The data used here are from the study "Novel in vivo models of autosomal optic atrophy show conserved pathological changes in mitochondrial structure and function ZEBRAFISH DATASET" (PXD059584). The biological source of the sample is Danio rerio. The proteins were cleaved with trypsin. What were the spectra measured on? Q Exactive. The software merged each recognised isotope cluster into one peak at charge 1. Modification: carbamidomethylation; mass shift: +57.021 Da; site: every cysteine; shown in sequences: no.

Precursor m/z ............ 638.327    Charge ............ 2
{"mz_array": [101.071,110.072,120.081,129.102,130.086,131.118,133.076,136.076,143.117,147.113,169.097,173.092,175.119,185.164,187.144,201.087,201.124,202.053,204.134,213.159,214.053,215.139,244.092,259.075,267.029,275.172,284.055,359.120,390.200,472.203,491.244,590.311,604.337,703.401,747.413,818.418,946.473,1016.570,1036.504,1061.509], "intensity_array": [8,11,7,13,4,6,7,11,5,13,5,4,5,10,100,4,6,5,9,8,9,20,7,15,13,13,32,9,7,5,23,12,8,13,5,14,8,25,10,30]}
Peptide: TLDQDLVTDAGK
Probability correct: 99%
Modified residues: none
Calculated monoisotopic mass: 1274.6354 Da
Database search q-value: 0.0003
From protein: Titin isoform X1 (ttn.2, A0AC58GHF7)
Position in protein: 11643-11654
Organism: Danio rerio
Identified fragments: 101.071 [immonium Q], 129.102 [y1-H2O], 130.086 [y1-NH3], 147.113 [y1], 185.164 [LV-CO internal], 187.144 [a2], 201.124 [VT internal], 204.134 [y2], 213.159 [LV internal], 215.139 [b2], 244.092 [DQ internal], 275.172 [y3], 359.120 [DQD internal], 390.200 [y4], 472.203 [LDQD internal], 491.244 [y5], 590.311 [y6], 703.401 [y7], 818.418 [y8], 946.473 [y9], 1061.509 [y10]